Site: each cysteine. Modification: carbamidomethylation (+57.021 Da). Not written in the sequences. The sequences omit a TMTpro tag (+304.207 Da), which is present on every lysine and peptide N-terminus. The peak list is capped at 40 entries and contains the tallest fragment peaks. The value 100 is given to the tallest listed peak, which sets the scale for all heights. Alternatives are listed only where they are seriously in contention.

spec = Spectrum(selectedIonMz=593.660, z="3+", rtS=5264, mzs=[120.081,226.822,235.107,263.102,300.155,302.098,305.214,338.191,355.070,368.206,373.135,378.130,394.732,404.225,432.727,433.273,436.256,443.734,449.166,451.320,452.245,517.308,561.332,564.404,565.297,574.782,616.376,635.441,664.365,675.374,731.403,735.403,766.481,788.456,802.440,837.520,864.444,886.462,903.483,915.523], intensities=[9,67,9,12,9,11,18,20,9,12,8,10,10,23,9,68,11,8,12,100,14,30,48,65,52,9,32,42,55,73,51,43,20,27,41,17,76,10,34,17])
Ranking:
1) MEVAELADVLTQR (prob. 99%)
Mods: only the fixed ones
Calculated monoisotopic mass: 1777.9569 Da
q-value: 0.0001
Organism: Bdellovibrio bacteriovorus
Neutral mass: 1777.958 Da
Residues whose order the peaks leave open: T11-R13
Peak assignments: 864.444 b5+, 664.365 b3+, 565.297 b2+, 731.403 y6+, 735.403 b4+, 802.440 y7+, 616.376 y5+, 517.308 y4+, 404.225 y3+, 305.214 cleaved tag, 915.523 y8+, 436.256 b1+, 300.155 internal-EVA

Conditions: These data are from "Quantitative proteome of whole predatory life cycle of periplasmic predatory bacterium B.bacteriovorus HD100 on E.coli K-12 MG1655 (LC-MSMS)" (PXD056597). The sample comes from Bdellovibrio bacteriovorus HD100. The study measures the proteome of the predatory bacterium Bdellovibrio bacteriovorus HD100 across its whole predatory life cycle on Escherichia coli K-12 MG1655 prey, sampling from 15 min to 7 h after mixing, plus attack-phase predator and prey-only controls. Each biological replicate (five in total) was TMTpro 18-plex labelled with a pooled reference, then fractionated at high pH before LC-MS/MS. The sample: strain: HD100 and K-12 MG1655; material: cell pellet; genotype: wild type; medium: Ca/HEPES buffer. The peptides come from proteins digested with trypsin. Data were collected on Orbitrap Fusion Lumos.